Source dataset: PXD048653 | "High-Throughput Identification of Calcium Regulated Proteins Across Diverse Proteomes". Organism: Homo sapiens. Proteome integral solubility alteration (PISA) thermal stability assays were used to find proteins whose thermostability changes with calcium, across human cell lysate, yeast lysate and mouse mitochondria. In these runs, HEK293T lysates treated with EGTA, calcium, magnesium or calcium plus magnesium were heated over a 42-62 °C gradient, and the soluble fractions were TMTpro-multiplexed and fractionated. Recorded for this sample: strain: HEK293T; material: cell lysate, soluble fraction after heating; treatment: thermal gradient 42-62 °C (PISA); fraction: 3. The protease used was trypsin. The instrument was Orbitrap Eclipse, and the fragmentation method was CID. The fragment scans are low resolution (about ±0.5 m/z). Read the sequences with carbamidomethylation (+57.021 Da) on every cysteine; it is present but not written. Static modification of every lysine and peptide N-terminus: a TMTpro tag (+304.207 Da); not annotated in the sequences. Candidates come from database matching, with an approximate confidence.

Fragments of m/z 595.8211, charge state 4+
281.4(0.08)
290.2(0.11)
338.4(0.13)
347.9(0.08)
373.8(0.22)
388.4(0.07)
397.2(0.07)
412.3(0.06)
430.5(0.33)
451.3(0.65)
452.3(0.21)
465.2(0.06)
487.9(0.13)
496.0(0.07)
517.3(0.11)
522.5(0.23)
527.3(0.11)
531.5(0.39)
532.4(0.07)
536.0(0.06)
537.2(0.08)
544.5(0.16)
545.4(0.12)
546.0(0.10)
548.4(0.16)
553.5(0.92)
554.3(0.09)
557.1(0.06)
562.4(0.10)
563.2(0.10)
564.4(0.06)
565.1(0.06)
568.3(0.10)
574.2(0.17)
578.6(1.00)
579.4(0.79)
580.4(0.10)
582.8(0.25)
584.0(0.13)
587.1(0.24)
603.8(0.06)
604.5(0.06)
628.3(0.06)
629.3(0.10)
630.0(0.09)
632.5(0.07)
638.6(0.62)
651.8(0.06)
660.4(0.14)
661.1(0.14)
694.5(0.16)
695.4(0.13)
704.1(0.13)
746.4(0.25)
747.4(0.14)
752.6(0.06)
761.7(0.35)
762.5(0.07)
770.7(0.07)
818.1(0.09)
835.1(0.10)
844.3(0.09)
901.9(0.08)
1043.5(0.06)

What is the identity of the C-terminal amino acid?
K, that is, lysine.

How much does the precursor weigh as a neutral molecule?
Evaluating 4 × (m/z − 1.00728) gives 2379.255 Da.

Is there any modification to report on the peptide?
No, nothing to report.

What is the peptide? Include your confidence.
CIPALDSLTPANEDQK
Confidence: very high
Alternative assignments: n/a

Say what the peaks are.
347.9 (y3^2), 412.3 (y4^2), 430.5 (b5^2), 451.3 (y1), 452.3 (y1+i), 465.2 (b1), 531.5 (b7^2), 553.5 (y7^2), 562.4 (y2-17), 579.4 (y2), 580.4 (y2+i), 603.8 (y8^2), 638.6 (b9^2), 660.4 (y9^2), 694.5 (y3), 704.1 (y10^2), 746.4 (b4), 747.4 (b4+i), 752.6 (y11-18^2), 761.7 (y11^2), 818.1 (y12^2), 835.1 (b13-18^2), 844.3 (b13^2), 1043.5 (b7-18)